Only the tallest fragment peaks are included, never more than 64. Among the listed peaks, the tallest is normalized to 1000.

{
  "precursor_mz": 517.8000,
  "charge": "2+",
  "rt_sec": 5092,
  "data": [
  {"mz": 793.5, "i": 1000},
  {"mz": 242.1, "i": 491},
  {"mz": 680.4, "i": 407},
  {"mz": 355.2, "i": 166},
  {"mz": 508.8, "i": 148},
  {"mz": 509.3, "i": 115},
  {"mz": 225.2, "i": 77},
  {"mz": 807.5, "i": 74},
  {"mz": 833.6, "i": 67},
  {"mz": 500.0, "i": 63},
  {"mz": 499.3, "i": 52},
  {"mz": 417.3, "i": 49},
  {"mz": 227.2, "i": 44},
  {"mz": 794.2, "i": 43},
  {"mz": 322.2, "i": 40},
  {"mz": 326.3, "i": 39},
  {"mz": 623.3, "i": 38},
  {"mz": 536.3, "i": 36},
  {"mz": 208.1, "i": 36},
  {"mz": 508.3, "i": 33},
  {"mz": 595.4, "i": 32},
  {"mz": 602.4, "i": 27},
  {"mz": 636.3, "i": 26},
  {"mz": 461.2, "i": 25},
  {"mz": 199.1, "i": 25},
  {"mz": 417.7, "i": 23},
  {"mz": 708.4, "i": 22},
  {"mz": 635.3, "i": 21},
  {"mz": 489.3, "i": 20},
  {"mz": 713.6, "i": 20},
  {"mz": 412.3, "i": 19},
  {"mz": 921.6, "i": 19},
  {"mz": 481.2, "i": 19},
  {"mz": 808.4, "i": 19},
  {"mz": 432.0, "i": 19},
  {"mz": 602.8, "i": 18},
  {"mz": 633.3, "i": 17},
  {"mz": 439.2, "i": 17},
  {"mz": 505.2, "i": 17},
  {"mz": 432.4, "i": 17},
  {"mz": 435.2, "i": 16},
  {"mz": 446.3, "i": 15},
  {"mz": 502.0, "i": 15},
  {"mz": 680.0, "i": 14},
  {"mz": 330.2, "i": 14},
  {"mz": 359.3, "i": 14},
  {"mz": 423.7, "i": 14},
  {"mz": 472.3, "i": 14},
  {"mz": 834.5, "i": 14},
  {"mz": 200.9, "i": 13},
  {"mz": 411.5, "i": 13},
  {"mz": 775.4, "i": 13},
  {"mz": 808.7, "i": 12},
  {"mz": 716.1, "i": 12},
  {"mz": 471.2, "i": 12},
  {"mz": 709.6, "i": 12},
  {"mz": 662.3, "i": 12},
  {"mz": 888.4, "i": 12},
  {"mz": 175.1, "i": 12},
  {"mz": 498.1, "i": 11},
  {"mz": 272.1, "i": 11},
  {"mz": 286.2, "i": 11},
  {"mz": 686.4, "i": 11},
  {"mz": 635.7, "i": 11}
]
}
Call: LQLGSTLFR
Probability: 0.99
Modified residues: none; Formula: C47H79N13O13; Monoisotopic mass: 1033.5920 Da; Share of listed intensity explained: 67%; Bonds covered: 6 of 8; Protein match: Protein O-GlcNAc transferase (AB1Y20_023062, A0AB34JFN6); Organism: Prymnesium parvum; Neutral mass: 1033.585 Da
Peak assignments: [(225.2, "b2-NH3"), (242.1, "b2"), (322.2, "y2"), (355.2, "b3"), (417.3, "y3-H2O"), (461.2, "y8++"), (499.3, "b5"), (508.8, "parent-H2O++"), (536.3, "y4"), (623.3, "y5"), (680.4, "y6"), (793.5, "y7")]

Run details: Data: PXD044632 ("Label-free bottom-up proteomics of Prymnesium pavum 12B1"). The sample under study is from Prymnesium parvum. Sample details: strain: 12B1; material: lyophilized cell pellet; extract: tryptic peptides (urea/SDS lysate). Proteolysis: trypsin. Acquired on Orbitrap Fusion with CID. The fragment scans are low resolution (about ±0.5 m/z).